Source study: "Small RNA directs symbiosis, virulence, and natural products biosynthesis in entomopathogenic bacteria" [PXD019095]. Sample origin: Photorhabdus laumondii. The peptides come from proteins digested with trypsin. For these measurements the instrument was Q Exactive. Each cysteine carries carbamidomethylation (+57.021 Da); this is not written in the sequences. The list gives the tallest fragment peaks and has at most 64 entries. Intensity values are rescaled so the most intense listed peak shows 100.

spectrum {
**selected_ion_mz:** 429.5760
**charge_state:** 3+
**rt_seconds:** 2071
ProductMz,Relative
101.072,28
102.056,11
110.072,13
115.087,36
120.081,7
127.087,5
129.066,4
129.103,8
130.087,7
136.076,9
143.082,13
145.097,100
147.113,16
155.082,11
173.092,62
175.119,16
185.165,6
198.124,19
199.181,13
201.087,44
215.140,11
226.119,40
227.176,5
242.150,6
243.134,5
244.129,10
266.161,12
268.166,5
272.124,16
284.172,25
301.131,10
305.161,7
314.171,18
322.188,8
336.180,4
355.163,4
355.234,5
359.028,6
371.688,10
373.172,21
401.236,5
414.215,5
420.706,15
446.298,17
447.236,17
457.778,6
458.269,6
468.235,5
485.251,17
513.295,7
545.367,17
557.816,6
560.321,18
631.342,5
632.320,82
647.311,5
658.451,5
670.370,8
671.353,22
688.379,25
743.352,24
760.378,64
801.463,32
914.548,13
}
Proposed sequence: TAAEIIQLYHK
Confidence: 99%
Not ruled out: none found
PTMs: none
Share of listed intensity explained: 61%
Bonds covered: 9 of 10
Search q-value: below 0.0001
Organism: Photorhabdus laumondii
Observed mass: 1285.706 Da
Peaks accounted for: y1 = 147.113, y2 = 284.172, y3 = 447.236, y4 = 560.321, y5 = 688.379, y6 = 801.463, y6²⁺ = 401.236, y7 = 914.548, y7²⁺ = 457.778, y9²⁺ = 557.816, b2 = 173.092, b3 = 244.129, b4 = 373.172, y1-H2O = 129.103, y1-NH3 = 130.087, y2-H2O = 266.161, y5-NH3 = 671.353, y5-NH3²⁺ = 336.180, y8-H2O²⁺ = 513.295, b2-H2O = 155.082, b3-H2O = 226.119, b4-H2O = 355.163, a2 = 145.097, int AA-CO = 115.087, int AA = 143.082, int II-CO = 199.181, int EI-CO = 215.140, int II = 227.176, int IQ = 242.150, int EI = 243.134, int AAE = 272.124, int YH = 301.131, int IIQ = 355.234, int LYH = 414.215, immonium Q = 101.072, immonium E = 102.056, immonium H = 110.072, immonium Y = 136.076
Probably co-isolated: EAIVSLVK (2+, m/z 429.77): b2 = 201.087, b3 = 314.171, y4 = 446.298, y5 = 545.367, y6 = 658.451